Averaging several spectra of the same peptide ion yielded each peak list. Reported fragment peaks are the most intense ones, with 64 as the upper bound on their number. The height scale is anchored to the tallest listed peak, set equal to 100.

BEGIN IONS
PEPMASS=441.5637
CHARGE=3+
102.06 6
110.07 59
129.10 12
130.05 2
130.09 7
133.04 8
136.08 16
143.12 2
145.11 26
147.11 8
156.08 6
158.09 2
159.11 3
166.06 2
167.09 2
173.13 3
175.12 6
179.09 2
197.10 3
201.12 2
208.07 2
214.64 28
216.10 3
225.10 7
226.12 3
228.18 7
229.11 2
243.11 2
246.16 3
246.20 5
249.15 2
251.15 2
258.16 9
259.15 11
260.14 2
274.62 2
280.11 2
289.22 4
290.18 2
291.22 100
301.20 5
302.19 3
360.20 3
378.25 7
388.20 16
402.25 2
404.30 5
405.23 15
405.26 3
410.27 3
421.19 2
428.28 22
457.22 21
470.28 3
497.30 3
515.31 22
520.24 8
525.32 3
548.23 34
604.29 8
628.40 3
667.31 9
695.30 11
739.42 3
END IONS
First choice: [+144.1021]-NEC[+57.0215]FLSHK[+144.1021] (confidence 0.99)
Modifications: an iTRAQ 4-plex tag on the N-terminus, carbamidomethylation on C3 and an iTRAQ 4-plex tag on K8; Formula: C52[13C]6H91N15[15N]2O16S; Calculated mass: 1321.6692 Da; Stretches of unproven order: none
Matched peaks: immonium E at 102.06; immonium H at 110.07; immonium C(cam) at 133.04; cleaved tag at 145.11; internal LS-28 at 173.13; internal SH-28 at 197.10; internal LS at 201.12; y2(2+) at 214.64; internal SH at 225.10; y3-18(2+) at 249.15; y3(2+) at 258.16; b1 at 259.15; y1 at 291.22; a2 at 360.20; b2 at 388.20; y2-18 at 410.27; internal C[+57.0215]FL at 421.19; y2 at 428.28; y3-18 at 497.30; y3 at 515.31; a3 at 520.24; b3 at 548.23; y4 at 628.40; a4 at 667.31; b4 at 695.30

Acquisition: The sample was prepared from Plasmodium falciparum. Dissociation method: HCD.